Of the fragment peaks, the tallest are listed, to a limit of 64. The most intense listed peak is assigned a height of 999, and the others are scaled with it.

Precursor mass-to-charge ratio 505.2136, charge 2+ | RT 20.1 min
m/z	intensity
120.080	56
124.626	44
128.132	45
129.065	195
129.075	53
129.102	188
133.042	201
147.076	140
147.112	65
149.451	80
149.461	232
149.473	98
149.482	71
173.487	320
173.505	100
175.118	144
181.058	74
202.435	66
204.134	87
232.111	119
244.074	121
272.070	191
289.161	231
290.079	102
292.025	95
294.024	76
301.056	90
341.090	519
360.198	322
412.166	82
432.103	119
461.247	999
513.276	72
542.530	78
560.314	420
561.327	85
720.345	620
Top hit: EC(+57.02)C(+57.02)VTAGGR, firm
Modifications: carbamidomethylation on C2 and carbamidomethylation on C3
Molecular formula: C37H64N14O15S2
From protein: U3 small nucleolar RNA-interacting protein 2 (Rrp9, Q91WM3)
Location: 295-303
Species: Mus musculus
Order taken from the database: E1-C2
Peak identities:
m/z 129.065: int AG
m/z 133.042: Imm-C(cam)
m/z 175.118: y_1
m/z 272.070: b_2-H2O
m/z 289.161: y_3
m/z 290.079: b_2
m/z 360.198: y_4
m/z 432.103: b_3-H2O
m/z 461.247: y_5
m/z 560.314: y_6
m/z 720.345: y_7

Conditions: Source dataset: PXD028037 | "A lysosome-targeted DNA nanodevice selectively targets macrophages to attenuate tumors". Sample: Mus musculus. Cells lysed in 4% sodium deoxycholate, reduced with DTT, alkylated with iodoacetamide, trypsin digested overnight, SDC removed by TFA precipitation, desalted on Oasis HLB µElution plate; LC-MS/MS on Orbitrap Fusion Lumos. Peptides were produced with trypsin as the protease. The peptide ions were fragmented by HCD; the mass spectrometer was Orbitrap Fusion Lumos.